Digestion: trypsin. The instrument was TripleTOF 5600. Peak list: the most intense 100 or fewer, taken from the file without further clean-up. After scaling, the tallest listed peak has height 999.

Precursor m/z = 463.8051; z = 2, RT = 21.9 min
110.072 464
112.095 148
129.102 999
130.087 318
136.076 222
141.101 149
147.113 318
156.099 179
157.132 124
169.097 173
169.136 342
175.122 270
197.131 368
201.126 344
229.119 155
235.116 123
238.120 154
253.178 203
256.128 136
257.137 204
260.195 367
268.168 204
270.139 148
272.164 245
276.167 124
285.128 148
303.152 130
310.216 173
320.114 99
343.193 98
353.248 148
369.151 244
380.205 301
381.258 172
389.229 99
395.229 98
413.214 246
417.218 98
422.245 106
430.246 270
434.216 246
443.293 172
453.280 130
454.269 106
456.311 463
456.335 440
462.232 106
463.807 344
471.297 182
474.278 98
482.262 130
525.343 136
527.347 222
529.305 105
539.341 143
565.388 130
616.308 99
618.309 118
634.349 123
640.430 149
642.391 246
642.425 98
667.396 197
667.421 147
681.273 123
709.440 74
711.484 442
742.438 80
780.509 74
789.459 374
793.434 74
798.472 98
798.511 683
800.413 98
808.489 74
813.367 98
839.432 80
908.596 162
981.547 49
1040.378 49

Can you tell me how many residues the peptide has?
Residues: 9.

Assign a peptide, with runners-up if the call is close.
* KSALAPVIK, confident, 99%

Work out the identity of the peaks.
129.10 [y1-H2O]; 130.09 [y1-NH3]; 147.11 [y1]; 260.20 [y2]; 268.17 [internal-APV]; 276.17 [b6-NH3++]; 453.28 [b5-H2O]; 454.27 [b5-NH3]; 456.31 [y4]; 463.81 [prec++]; 471.30 [b5]; 527.35 [y5]; 640.43 [y6]; 667.42 [b7]; 711.48 [y7]; 780.51 [b8]; 798.51 [y8]